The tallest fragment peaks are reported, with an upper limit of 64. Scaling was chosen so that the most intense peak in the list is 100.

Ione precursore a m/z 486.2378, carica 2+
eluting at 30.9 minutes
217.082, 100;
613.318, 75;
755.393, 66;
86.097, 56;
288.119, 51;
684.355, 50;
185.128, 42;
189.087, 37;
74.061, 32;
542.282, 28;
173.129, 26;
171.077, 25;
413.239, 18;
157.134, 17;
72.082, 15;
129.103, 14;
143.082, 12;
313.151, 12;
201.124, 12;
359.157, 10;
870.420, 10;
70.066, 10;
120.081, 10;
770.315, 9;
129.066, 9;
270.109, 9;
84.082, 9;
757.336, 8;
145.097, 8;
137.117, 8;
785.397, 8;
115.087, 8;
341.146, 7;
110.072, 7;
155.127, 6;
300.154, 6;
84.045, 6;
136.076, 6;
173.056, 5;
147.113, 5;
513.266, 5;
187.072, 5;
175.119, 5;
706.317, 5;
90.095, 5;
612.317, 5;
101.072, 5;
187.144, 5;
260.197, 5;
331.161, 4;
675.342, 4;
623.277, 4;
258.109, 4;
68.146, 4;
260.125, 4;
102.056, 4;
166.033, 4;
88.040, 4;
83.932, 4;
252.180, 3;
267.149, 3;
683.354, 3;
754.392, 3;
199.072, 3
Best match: TDAAAELDR[+10.0083]
Estimated confidence: 0.99
Elemental formula: C32[13C]6H64N8[15N]4O17
Calculated mass: 970.4595 Da
Precursor error: +1.6 ppm
Share of listed intensity explained: 68%
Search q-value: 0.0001
Protein match: Dynein light intermediate chain (Dlic, Q9VZ20)
Order taken from the database: none
Labelled peaks: a1+ = 74.061, Imm-E-H2O = 84.045, Imm-L/I = 86.097, Imm-D = 88.040, Imm-E = 102.056, int(AA-CO) = 115.087, int(AA) = 143.082, y1+ = 185.128, int(DA) = 187.072, a2+ = 189.087, b2-H2O+ = 199.072, b2+ = 217.082, int(DAA) = 258.109, a3+ = 260.125, b3-H2O+ = 270.109, b3+ = 288.119, y2+ = 300.154, a4+ = 331.161, b4-H2O+ = 341.146, b4+ = 359.157, y3+ = 413.239, y4+ = 542.282, y5+ = 613.318, y6+ = 684.355, y7+ = 755.393, y8+ = 870.420

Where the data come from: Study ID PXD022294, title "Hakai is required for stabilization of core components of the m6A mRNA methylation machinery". The sample is from Drosophila melanogaster. The digest was prepared with trypsin. Peptides were fragmented with HCD and the spectra were recorded on Q Exactive Plus.